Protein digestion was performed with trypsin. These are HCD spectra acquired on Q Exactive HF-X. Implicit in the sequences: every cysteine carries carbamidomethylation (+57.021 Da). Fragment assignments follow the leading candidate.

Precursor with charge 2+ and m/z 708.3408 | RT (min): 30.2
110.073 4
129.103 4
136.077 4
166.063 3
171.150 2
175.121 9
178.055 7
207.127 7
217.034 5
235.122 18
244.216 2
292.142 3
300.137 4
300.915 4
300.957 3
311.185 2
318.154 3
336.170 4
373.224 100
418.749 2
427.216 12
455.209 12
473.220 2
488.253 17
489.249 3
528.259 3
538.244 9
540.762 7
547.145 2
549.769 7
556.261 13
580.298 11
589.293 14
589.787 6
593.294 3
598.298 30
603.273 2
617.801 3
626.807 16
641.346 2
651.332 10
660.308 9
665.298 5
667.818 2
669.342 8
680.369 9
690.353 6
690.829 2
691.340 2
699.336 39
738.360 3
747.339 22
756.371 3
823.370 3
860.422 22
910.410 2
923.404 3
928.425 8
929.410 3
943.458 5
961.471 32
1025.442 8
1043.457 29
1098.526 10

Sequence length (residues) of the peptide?
13 residues long.

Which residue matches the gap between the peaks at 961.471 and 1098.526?
The gap is 137.055, which matches histidine (H), residue mass 137.059.

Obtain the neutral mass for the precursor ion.
1414.667 Da. Working: subtract the proton mass 1.00728 from the m/z, then multiply by 2.

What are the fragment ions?
373.22 y3, 699.34 p-H2O^2, 961.47 y9, 598.30 y11^2, 1043.46 b10, 860.42 y8, 747.34 y7, 235.12 internal PH, 488.25 y4, 626.81 y12^2, 589.29 y11-H2O^2, 556.26 b5, 455.21 b4, 427.22 a4, 651.33 b6-H2O, 1098.53 y10, 660.31 y6, 175.12 y1, 538.24 b5-H2O, 928.43 b9, 1025.44 b10-H2O, 669.34 b6, 549.77 y10^2, 207.13 internal PH-CO, 540.76 y10-H2O^2, 589.79 y11-NH3^2, 943.46 y9-H2O, 300.14 b3-H2O, 336.17 internal PHT, 110.07 H immonium, 136.08 Y immonium, 617.80 y12-H2O^2, 292.14 internal GPH, 756.37 b7, 528.26 a5, 738.36 b7-H2O, 910.41 b9-H2O, 641.35 a6

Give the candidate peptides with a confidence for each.
YGPHTLSGDDPTR
P(correct): 0.99

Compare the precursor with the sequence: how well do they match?
+13.7 ppm, based on a calculated m/z of 708.3311.